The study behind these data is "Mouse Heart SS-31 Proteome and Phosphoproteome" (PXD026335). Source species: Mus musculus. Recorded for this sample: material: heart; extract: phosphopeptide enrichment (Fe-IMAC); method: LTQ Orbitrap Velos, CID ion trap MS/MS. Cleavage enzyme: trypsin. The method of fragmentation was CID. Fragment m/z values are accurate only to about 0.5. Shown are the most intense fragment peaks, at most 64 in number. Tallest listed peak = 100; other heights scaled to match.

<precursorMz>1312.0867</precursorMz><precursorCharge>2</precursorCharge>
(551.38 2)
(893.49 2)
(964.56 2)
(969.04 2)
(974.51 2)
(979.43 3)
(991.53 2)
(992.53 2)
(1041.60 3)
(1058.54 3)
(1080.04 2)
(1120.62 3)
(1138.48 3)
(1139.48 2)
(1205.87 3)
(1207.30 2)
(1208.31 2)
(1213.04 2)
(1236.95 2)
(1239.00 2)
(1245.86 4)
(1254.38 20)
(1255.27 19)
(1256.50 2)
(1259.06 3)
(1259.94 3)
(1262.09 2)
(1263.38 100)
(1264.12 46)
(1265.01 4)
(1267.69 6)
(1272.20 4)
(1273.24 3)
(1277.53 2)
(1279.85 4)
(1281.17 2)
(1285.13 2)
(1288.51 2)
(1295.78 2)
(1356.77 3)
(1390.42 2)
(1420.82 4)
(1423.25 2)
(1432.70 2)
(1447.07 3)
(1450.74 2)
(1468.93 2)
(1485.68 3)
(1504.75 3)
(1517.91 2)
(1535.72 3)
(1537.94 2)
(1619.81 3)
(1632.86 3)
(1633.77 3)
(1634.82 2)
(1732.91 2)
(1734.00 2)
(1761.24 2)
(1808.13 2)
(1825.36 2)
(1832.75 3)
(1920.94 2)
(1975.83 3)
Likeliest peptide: [-17.0265]-QAQRGSS[+79.9663]NVFSMFEQAQIQEFK, 0.45 / [-17.0265]-QAQRGS[+79.9663]SNVFSMFEQAQIQEFK, 0.40 / [-17.0265]-QAQRGSSNVFS[+79.9663]MFEQAQIQEFK, 0.05
The site of the modification is ambiguous.
Neutral mass: 2622.159 Da
Labelled peaks under the best match: 1263.38 p-H3PO4++, 1267.69 y10, 1632.86 y13, 1120.62 y9, 1633.77 y13 isotope, 1138.48 b10, 1139.48 b10 isotope, 1734.00 b16-H3PO4, 551.38 y4, 893.49 b9-H3PO4